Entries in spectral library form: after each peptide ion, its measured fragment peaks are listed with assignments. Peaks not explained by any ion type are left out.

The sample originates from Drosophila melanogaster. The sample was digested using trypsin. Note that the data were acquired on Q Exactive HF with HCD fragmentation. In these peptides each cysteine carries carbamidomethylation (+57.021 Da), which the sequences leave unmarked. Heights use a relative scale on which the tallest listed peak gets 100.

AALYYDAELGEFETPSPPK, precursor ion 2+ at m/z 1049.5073
244.166:15 (y2)
249.160:11 (LY-CO internal)
256.166:54 (b3)
277.154:8 (LY internal)
299.139:10 (YY-CO internal)
316.113:5 (DAE internal)
323.208:9 (y3-H2O)
327.133:5 (YY internal)
341.219:100 (y3)
348.190:6 (ALY internal)
391.234:15 (a4)
419.230:15 (b4)
428.250:8 (y4)
442.161:16 (YYD internal)
479.178:6 (YDAE internal)
507.294:8 (y5-H2O)
525.305:53 (y5)
626.356:26 (y6)
755.402:9 (y7)
897.400:8 (b8)
902.465:23 (y8)
1031.510:12 (y9)
1070.522:6 (y10-H2O)
1088.528:79 (y10)
1201.612:48 (y11)
1312.652:6 (y12-H2O)
1330.658:24 (y12)
1401.692:25 (y13)
1516.727:32 (y14)
1679.785:25 (y15)
1842.852:5 (y16)
Posterior probability: 99%

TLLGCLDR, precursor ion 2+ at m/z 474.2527
74.061:6 (a1)
86.097:90 (immonium L/I)
175.119:20 (y1)
187.144:100 (a2)
215.139:43 (b2)
563.261:3 (y4)
620.283:36 (y5)
733.365:37 (y6)
Posterior probability: 95%

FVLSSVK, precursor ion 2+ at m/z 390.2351
72.081:24 (immonium V)
84.081:12 (immonium K-NH3)
86.097:67 (immonium L/I)
120.081:100 (immonium F)
129.102:22 (y1-H2O)
130.086:21 (y1-NH3)
147.113:68 (y1)
219.149:54 (a2)
246.181:7 (y2)
247.144:11 (b2)
333.210:5 (y3)
402.231:3 (y4-H2O)
420.244:11 (y4)
533.329:23 (y5)
Posterior probability: 99%